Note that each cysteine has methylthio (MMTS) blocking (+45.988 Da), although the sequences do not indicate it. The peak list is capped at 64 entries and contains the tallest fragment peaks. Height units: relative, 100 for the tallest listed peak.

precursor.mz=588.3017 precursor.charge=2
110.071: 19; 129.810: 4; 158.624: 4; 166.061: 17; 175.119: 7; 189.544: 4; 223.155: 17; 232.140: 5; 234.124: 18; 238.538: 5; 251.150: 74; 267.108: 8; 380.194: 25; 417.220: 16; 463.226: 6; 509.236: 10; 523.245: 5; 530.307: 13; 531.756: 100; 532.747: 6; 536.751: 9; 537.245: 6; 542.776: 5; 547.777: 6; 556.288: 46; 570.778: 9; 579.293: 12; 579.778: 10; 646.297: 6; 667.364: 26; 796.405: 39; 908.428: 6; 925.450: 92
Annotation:
531.76: y9^2
925.45: y8
251.15: b2
796.41: y7
667.36: y6
380.19: b3
110.07: imm(H)
223.16: a2
417.22: y4
530.31: y5
579.29: parent-18^2
509.24: b4
267.11: int(HE)
175.12: y1
908.43: y8-17
463.23: y8^2
646.30: b5
523.25: y9-17^2
232.14: y2
Interpretation: LHEEHINAGR, probability 99%
Modifications: none | Elemental formula: C49H78N18O16 | Precursor mass error: +3.8 ppm | Matched intensity: 76% | Protein: Syntaxin-17 (Stx17, Q9Z158) | Taxon: Rattus norvegicus | Precursor neutral mass: 1174.589 Da | Order taken from the database: N7-A8

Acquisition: The biological source of the sample is Rattus norvegicus. Recorded for this sample: strain: BXH6 recombinant inbred; material: liver; genotype: Tuft1 nonsense mutant. The proteins were cleaved with trypsin. Instrument: Orbitrap Exploris 480 (fragmentation by HCD).